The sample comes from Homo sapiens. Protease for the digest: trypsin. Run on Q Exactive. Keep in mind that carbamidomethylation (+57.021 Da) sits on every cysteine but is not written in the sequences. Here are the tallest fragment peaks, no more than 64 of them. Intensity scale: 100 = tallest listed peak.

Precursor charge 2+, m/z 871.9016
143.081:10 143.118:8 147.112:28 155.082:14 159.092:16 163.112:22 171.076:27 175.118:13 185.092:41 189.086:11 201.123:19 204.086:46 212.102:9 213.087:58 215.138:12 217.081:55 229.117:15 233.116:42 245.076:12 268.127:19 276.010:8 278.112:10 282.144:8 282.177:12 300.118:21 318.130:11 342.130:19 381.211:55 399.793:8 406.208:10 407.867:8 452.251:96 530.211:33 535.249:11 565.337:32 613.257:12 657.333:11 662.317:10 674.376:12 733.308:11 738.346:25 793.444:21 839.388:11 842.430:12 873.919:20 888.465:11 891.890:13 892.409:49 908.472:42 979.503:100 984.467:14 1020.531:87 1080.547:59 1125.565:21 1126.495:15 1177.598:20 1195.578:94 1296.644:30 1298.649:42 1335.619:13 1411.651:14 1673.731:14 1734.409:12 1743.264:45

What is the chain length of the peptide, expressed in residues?
It has 16 residues.

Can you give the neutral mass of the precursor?
1741.789 Da, which is the difference m/z − 1.00728 multiplied by 2.

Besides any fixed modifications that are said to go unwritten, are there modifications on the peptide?
Yes, modified as follows: deamidation on Q10.

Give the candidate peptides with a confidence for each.
ETTDTDTADQ[Deamidated]VIASFK
Confidence: almost certain

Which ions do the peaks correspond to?
| m/z | ion |
|---|---|
| 147.112 | y1 |
| 213.087 | b2-H2O |
| 300.118 | internal-TTD-H2O |
| 318.130 | internal-TTD |
| 381.211 | y3 |
| 452.251 | y4 |
| 530.211 | b5-H2O |
| 565.337 | y5 |
| 793.444 | y7 |
| 908.472 | y8 |
| 979.503 | y9 |
| 1080.547 | y10 |
| 1195.578 | y11 |
| 1296.644 | y12 |
| 1411.651 | y13 |

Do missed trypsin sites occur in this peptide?
None were missed.

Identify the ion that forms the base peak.
Assignment for m/z 979.503: y9, i.e. the last 9 residues (ADQVIASFK), charge 1+.

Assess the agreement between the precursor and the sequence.
Against the calculated m/z of 871.9020, the error is -0.4 ppm.